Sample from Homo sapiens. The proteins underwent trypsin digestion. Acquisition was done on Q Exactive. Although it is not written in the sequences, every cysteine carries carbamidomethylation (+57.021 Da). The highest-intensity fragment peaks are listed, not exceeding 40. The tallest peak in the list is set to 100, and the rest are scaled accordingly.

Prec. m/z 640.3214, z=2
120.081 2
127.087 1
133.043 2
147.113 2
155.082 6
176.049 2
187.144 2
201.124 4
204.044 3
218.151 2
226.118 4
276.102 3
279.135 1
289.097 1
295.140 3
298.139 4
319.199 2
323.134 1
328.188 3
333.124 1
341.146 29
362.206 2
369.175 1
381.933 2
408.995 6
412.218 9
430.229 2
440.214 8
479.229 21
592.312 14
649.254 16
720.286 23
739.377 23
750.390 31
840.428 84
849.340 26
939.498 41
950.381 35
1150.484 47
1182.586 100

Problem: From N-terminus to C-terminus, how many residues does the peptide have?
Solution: 12 residues in total.

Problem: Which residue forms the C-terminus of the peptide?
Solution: K, lysine.

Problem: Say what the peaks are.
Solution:
147.113,y1 +K
218.151,y2 +A
319.199,y3 +T
479.229,y4 +C
592.312,y5 +I
739.377,y6 +F
840.428,y7 +T
939.498,y8 +V
1182.586,y11 +GAD
155.082,b2 +PG
226.118,b3 +A
341.146,b4 +D
440.214,b5 +V
201.124,y2-NH3
323.134,b4-H2O
127.087,a2
412.218,a5
333.124,internal CTA
362.206,internal TFI
120.081,Imm-F
133.043,Imm-C(cam)

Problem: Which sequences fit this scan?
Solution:
#1 PGADVTFICTAK (confidence 99%)

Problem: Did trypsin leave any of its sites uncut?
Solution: There are none.

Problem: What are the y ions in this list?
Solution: y1, y2, y3, y4, y5, y6, y7, y8 and y11.